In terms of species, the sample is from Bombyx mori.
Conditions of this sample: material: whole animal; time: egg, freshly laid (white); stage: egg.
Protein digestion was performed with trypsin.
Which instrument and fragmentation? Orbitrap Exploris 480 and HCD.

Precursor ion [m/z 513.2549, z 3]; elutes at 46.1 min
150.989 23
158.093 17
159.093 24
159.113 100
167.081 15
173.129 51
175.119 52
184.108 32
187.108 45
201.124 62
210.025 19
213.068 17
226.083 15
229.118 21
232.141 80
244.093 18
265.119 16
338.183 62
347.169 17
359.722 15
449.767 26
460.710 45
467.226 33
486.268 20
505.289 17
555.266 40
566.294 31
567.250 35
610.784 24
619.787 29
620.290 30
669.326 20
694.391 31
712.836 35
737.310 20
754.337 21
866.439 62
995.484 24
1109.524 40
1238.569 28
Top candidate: ISVENEGDKVEYR - 99%
Elemental formula: C65H104N18O25
Theoretical neutral mass: 1536.7420 Da
Explained intensity: 66%
Backbone bonds with an ion: 11 of 12
Observed mass: 1536.743 Da
Assigned peaks:
175.12 y1
338.18 y2
467.23 y3
566.29 y4
694.39 y5
866.44 y7
995.48 y8
1109.52 y9
555.27 y9++
1238.57 y10
619.79 y10++
669.33 y11++
712.84 y12++
201.12 b2
158.09 y1-NH3
610.78 y10-H2O++
173.13 a2
159.11 internal SV-CO
187.11 internal SV
226.08 internal EN-H2O
229.12 internal VE
244.09 internal EN
620.29 y10++ isotope